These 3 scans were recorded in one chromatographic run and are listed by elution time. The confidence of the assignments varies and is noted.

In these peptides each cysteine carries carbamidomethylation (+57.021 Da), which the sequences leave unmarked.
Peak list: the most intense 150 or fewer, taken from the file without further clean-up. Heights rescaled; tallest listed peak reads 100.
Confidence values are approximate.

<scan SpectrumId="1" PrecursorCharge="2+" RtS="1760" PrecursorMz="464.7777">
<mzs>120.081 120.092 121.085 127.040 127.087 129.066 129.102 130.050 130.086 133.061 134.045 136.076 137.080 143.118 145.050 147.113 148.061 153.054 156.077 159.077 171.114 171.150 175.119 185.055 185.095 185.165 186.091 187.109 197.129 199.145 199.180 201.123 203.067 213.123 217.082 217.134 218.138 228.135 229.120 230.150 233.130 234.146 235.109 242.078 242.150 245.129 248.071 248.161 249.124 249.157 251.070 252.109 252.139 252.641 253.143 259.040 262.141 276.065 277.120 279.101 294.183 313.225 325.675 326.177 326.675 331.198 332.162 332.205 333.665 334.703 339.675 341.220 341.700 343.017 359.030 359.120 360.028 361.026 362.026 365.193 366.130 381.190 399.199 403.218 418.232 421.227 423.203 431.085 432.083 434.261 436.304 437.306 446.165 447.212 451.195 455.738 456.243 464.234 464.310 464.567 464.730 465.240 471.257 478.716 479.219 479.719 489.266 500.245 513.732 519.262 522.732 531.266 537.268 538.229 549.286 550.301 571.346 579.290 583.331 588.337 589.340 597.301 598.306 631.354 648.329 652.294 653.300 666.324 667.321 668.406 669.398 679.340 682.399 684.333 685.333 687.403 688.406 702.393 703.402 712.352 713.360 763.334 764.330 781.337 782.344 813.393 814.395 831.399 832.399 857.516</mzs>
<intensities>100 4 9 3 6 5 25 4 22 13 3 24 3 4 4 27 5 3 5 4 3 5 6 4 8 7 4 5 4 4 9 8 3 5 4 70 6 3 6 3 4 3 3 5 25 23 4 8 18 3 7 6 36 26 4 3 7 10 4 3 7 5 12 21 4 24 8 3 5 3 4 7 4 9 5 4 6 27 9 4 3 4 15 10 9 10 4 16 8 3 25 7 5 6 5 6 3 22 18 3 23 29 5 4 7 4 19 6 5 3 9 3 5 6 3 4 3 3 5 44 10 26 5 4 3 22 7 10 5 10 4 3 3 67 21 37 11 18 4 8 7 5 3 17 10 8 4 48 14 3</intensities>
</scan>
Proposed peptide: AVAVVDLNK
Estimated probability: 70%
What each peak is: 588.337 (y(5)), 687.403 (y(6)), 147.113 (y(1)), 242.150 (b(3)), 129.102 (y(1)-H2O), 130.086 (y(1)-NH3), 489.266 (y(4)), 688.406 (y(6) isotope), 589.340 (y(5) isotope), 668.406 (b(7)), 341.220 (b(4)), 471.257 (y(4)-H2O), 313.225 (a(4)), 669.398 (y(6)-H2O), 143.118 (a(2)), 857.516 (y(8)), 171.114 (b(2))

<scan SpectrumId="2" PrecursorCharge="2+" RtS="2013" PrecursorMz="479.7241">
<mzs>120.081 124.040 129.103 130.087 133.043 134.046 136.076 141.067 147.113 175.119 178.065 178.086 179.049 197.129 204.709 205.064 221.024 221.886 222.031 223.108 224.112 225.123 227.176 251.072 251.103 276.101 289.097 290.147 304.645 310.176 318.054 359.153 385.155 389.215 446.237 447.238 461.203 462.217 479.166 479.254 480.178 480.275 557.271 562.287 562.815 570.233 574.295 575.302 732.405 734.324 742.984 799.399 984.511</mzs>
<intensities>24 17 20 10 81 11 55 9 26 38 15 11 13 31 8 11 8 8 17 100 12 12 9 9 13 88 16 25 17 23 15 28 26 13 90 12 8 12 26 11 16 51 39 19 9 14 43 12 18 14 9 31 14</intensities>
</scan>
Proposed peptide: no peptide assigned

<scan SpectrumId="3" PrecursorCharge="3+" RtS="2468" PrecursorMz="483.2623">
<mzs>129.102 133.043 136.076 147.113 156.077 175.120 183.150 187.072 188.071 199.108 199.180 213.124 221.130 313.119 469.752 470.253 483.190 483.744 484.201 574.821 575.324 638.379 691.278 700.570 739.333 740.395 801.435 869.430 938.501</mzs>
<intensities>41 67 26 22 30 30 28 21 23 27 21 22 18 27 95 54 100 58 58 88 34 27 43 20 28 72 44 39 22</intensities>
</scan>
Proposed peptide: ADIPIHYHNLVR
Estimated probability: 95%
Modified residues: none
Chemical formula: C66H102N20O17
Bonds covered: 6 of 11
Stretches of unproven order: A1-D2, P4-I5, H8-V11
What each peak is: 469.752 (y(7)^2), 574.821 (y(9)^2), 470.253 (y(7)^2 isotope), 801.435 (y(6)), 575.324 (y(9)^2 isotope), 175.120 (y(1)), 638.379 (y(5)), 136.076 (Imm-Y), 938.501 (y(7)), 187.072 (b(2))

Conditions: Organisms in this study: Lathyrus oleraceus and Aspergillus oryzae RIB40. Digestion enzyme: trypsin. Acquisition instrument: Orbitrap Exploris 480.